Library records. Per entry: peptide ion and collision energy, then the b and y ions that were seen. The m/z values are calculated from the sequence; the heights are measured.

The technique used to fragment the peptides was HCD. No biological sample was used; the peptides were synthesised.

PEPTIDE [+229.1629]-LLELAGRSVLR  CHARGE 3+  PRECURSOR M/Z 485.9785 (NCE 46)
[
175.119 | 669 "y1+"
288.203 | 90 "y2+"
343.254 | 589 "b1+"
436.277 | 110 "y8++"
456.338 | 529 "b2+"
474.303 | 250 "y4+"
491.816 | 90 "b7++"
585.381 | 999 "b3+"
698.465 | 220 "b4+"
769.502 | 80 "b5+"
]

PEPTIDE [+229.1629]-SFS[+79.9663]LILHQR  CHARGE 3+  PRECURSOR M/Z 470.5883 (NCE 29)
[
175.119 | 80 "y1+"
220.622 | 300 "y3++"
277.164 | 420 "y4++"
303.178 | 230 "y2+"
317.202 | 20 "b1+"
333.706 | 90 "y5++"
390.248 | 30 "y6++"
440.236 | 999 "y3+"
464.271 | 50 "b2+"
553.320 | 889 "y4+"
666.405 | 130 "y5+"
744.353 | 30 "b4+"
857.437 | 50 "b5+"
970.521 | 10 "b6+"
]

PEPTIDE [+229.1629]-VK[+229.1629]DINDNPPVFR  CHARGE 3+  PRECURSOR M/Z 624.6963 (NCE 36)
[
175.119 | 310 "y1+"
259.658 | 20 "y4++"
308.184 | 60 "y5++"
322.187 | 50 "y2+"
329.239 | 130 "b1+"
343.752 | 50 "b2++"
401.265 | 999 "b3++"
421.256 | 10 "y3+"
457.807 | 130 "b4++"
514.829 | 170 "b5++"
518.309 | 150 "y4+"
572.342 | 929 "b6++"
615.361 | 549 "y5+"
629.364 | 819 "b7++"
677.890 | 160 "b8++"
726.417 | 20 "b9++"
729.404 | 669 "y6+"
772.425 | 110 "y11++"
775.951 | 60 "b10++"
801.523 | 50 "b3+"
844.431 | 70 "y7+"
849.485 | 120 "b11++"
958.474 | 120 "y8+"
1071.558 | 260 "y9+"
1143.677 | 40 "b6+"
1186.585 | 40 "y10+"
1257.720 | 90 "b7+"
1543.843 | 20 "y11+"
]

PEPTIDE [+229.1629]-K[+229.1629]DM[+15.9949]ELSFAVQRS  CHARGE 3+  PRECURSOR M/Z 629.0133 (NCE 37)
[
106.050 | 30 "y1+"
262.151 | 50 "y2+"
294.218 | 90 "b1++"
351.731 | 999 "b2++"
390.210 | 60 "y3+"
489.278 | 60 "y4+"
489.770 | 110 "b4++"
546.312 | 110 "b5++"
560.315 | 170 "y5+"
587.428 | 30 "b1+"
589.828 | 120 "b6++"
663.362 | 90 "b7++"
698.881 | 140 "b8++"
707.383 | 150 "y6+"
748.415 | 20 "b9++"
794.416 | 180 "y7+"
907.500 | 130 "y8+"
1036.542 | 80 "y9+"
]

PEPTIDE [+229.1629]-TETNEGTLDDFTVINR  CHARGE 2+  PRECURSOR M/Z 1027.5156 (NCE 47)
[
175.119 | 999 "y1+"
289.162 | 240 "y2+"
331.218 | 619 "b1+"
402.246 | 160 "y3+"
460.260 | 659 "b2+"
501.314 | 90 "y4+"
561.308 | 240 "b3+"
602.362 | 40 "y5+"
675.351 | 280 "b4+"
749.430 | 200 "y6+"
804.394 | 170 "b5+"
861.415 | 120 "b6+"
862.410 | 110 "y15++"
864.457 | 80 "y7+"
962.463 | 60 "b7+"
1190.574 | 30 "b9+"
1305.601 | 30 "b10+"
]

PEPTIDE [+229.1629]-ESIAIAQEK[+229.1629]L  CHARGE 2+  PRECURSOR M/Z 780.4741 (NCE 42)
[
359.213 | 509 "b1+"
446.245 | 739 "b2+"
489.360 | 340 "y2+"
559.329 | 549 "b3+"
618.402 | 180 "y3+"
630.366 | 999 "b4+"
714.927 | 30 "b9++"
743.450 | 380 "b5+"
746.461 | 140 "y4+"
814.487 | 200 "b6+"
817.498 | 280 "y5+"
930.582 | 100 "y6+"
942.546 | 80 "b7+"
1001.619 | 120 "y7+"
1071.588 | 70 "b8+"
1114.703 | 20 "y8+"
1201.735 | 40 "y9+"
]

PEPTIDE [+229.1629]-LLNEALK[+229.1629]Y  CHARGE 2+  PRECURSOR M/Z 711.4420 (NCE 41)
[
343.254 | 999 "b1+"
456.338 | 450 "b2+"
539.339 | 509 "y2+"
570.381 | 450 "b3+"
620.905 | 110 "b7++"
652.423 | 300 "y3+"
699.424 | 749 "b4+"
723.460 | 270 "y4+"
770.461 | 669 "b5+"
852.503 | 120 "y5+"
883.545 | 290 "b6+"
966.546 | 180 "y6+"
1079.630 | 170 "y7+"
]

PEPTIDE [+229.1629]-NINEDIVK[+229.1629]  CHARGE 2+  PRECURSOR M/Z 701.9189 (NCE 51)
[
344.213 | 999 "b1+"
376.276 | 270 "y1+"
457.297 | 170 "b2+"
475.344 | 130 "y2+"
571.340 | 130 "b3+"
588.428 | 60 "y3+"
700.383 | 70 "b4+"
703.455 | 20 "y4+"
815.410 | 270 "b5+"
]

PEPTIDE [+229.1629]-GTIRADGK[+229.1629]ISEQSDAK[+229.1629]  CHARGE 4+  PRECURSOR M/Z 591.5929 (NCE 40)
[
287.192 | 39 "b1+"
329.216 | 197 "b4++"
376.276 | 565 "y1+"
388.239 | 145 "b2+"
422.248 | 999 "b6++"
447.313 | 986 "y2+"
501.323 | 171 "b3+"
529.647 | 184 "b11+++"
562.340 | 381 "y3+"
572.333 | 145 "b12+++"
601.344 | 79 "b13+++"
639.686 | 513 "b14+++"
649.372 | 394 "y4+"
732.427 | 53 "y9++"
760.938 | 329 "y10++"
777.430 | 158 "y5+"
843.489 | 131 "b6+"
853.970 | 79 "y12++"
857.996 | 66 "b12++"
906.473 | 66 "y6+"
959.026 | 92 "b14++"
993.505 | 92 "y7+"
]

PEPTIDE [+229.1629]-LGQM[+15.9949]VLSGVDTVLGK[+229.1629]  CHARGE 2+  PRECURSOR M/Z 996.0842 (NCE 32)
[
343.254 | 571 "b1+"
376.276 | 428 "y1+"
400.276 | 143 "b2+"
433.297 | 856 "y2+"
528.334 | 428 "b3+"
546.381 | 714 "y3+"
675.370 | 285 "b4+"
746.497 | 999 "y5+"
774.438 | 285 "b5+"
861.524 | 285 "y6+"
887.522 | 285 "b6+"
974.554 | 285 "b7+"
1017.614 | 428 "y8+"
1104.646 | 714 "y9+"
1130.644 | 143 "b9+"
1217.730 | 571 "y10+"
1245.671 | 428 "b10+"
1316.799 | 143 "y11+"
1445.787 | 143 "b12+"
1558.871 | 143 "b13+"
1648.914 | 143 "y14+"
]